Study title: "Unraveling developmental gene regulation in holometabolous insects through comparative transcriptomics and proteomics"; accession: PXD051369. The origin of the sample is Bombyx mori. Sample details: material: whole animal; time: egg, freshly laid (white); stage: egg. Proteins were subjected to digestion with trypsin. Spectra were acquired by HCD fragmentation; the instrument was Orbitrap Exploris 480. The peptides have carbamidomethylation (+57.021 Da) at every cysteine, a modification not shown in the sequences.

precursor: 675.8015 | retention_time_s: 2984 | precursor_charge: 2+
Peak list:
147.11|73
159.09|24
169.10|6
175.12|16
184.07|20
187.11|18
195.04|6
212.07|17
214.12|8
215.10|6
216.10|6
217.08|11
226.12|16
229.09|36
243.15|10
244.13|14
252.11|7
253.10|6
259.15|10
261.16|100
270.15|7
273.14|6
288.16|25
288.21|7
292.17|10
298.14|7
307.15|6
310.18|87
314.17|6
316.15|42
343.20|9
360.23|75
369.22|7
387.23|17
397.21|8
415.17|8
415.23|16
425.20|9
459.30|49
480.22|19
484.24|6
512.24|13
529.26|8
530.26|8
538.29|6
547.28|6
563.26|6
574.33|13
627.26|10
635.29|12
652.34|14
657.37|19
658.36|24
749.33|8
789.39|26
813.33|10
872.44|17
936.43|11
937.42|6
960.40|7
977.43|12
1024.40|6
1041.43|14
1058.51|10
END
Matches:
1. NNWM(+15.99)HNLDYK | 0.99
PTMs: oxidation on M4 | Molecular formula: C59H83N17O18S | Calculated monoisotopic mass: 1349.5823 Da | Matched intensity: 36% | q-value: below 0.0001 | Protein: Uncharacterized protein (A0A8R1WG48) | Order not shown by the fragments: L7-D8
Peaks accounted for: 147.11 -> y1; 159.09 -> Imm-W; 212.07 -> b2-NH3; 229.09 -> b2; 292.17 -> y2-H2O; 310.18 -> y2; 415.17 -> b3; 480.22 -> int HNLD; 538.29 -> y4; 652.34 -> y5; 789.39 -> y6; 872.44 -> y7-CH4SO; 936.43 -> y7; 977.43 -> b8-CH4SO; 1024.40 -> b8-NH3; 1041.43 -> b8; 1058.51 -> y8-CH4SO